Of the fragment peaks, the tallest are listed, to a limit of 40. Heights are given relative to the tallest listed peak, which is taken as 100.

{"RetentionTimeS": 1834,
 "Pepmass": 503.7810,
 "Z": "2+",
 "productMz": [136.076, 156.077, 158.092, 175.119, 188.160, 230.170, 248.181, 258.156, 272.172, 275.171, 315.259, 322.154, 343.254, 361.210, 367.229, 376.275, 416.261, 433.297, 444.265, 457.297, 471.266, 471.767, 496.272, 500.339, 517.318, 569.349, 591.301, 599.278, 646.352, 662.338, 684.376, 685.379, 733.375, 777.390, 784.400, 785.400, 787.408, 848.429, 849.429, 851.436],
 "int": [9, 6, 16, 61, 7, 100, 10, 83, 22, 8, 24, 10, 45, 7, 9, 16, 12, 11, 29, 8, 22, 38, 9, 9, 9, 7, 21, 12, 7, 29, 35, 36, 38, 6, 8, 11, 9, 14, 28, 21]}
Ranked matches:
  [TMT6plex]-MTEAAVR | very strong, 99%
PTMs: a TMT 6/10/11-plex tag on the N-terminus | Calculated monoisotopic mass: 1005.5480 Da | Mass error: -0.6 ppm | Explained intensity: 34% | Protein: Pyruvate carboxylase (Pcb, Q0E9E2) | Stretches of unproven order: T2-E3
Fragment matches: {"158.092": "y1-NH3", "175.119": "y1", "230.170": "cleaved tag", "361.210": "b1", "416.261": "y4", "591.301": "b3", "646.352": "y6", "662.338": "b4", "733.375": "b5"}

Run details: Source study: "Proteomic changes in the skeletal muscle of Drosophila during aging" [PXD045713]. The sample derives from Drosophila melanogaster. Conditions of this sample: run type: fraction series; strain: w1118; material: thorax (skeletal muscle), male; mixed conditions: age 1 week and 8 weeks; fraction: 11. The digest was prepared with trypsin. Mass spectrometer: Orbitrap Fusion. Fragmentation method: HCD.